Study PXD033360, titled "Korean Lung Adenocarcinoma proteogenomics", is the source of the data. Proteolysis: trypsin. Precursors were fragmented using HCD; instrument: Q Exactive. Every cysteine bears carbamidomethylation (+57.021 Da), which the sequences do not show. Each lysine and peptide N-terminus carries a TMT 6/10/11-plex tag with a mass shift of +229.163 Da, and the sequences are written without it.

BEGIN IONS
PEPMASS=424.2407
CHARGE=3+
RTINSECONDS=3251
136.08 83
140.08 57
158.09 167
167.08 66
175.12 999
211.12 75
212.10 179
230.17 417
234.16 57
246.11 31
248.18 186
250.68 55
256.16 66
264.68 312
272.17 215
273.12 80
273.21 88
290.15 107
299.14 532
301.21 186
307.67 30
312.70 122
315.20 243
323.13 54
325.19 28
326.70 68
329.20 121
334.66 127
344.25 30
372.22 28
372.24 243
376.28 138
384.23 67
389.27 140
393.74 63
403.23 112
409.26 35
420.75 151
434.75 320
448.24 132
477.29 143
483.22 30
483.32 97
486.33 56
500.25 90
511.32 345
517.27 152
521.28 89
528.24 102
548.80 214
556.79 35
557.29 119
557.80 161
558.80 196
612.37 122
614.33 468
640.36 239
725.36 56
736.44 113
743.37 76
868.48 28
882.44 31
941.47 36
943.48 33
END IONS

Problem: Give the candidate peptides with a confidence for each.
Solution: AAREPNIDR
Match confidence: confident

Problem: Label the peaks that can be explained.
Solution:
175.12	y1
290.15	y2
403.23	y3
517.27	y4
614.33	y5
307.67	y5++
743.37	y6
301.21	b1
372.24	b2
264.68	b3++
329.20	b4++
868.48	b6
434.75	b6++
548.80	b8++
158.09	y1-NH3
273.12	y2-NH3
500.25	y4-NH3
725.36	y6-H2O
882.44	y7-NH3
511.32	b3-NH3
640.36	b4-NH3
273.21	a1
344.25	a2
212.10	internal PN
325.19	internal PNI
230.17	intact tag

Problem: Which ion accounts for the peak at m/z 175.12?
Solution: The m/z 175.12 peak is y1, meaning the last residue (R), charge 1+.

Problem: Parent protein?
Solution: Eukaryotic translation initiation factor 4B (EIF4B, P23588), residues 79 to 87.